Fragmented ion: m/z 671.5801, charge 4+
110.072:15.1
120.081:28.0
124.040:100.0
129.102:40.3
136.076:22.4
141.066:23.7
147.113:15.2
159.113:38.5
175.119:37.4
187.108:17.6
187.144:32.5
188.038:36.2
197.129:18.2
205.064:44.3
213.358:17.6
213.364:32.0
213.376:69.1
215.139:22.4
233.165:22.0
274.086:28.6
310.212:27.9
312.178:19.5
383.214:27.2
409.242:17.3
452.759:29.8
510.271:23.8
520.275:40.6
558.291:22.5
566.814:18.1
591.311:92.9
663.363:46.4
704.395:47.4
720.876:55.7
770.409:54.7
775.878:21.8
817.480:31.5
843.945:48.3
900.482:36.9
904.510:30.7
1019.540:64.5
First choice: GM[+15.9949]SVSDLADKLSTDDLN[+0.9840]SLIAHAHR
Reliability: 99%
PTMs: oxidation on M2 and deamidation on N17
Chemical formula: C111H183N33O42S
Matched intensity: 47%
Neutral mass: 2682.291 Da
Order not fixed by the main ion series: G1-M2, S3-L11, S12-D15
Matched peaks: 175.119 = y1, 312.178 = y2, 383.214 = y3, 520.275 = y4, 591.311 = y5, 704.395 = y6, 817.480 = y7, 409.242 = y7++, 904.510 = y8, 452.759 = y8++, 1019.540 = y9, 510.271 = y9++, 566.814 = y10++, 775.878 = y14++, 205.064 = b2, 141.066 = b2-CH4SO, 274.086 = b3-H2O, 159.113 = internal SV-CO, 187.108 = internal SV, 110.072 = imm H

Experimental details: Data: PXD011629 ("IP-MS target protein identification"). Recorded for this sample: material: SDS-PAGE gel band of immunoprecipitate; treatment: immunoprecipitation with monoclonal antibody; extract: antibody pull-down, in-gel digest. Protein cleavage by trypsin. Fragmentation was done with HCD.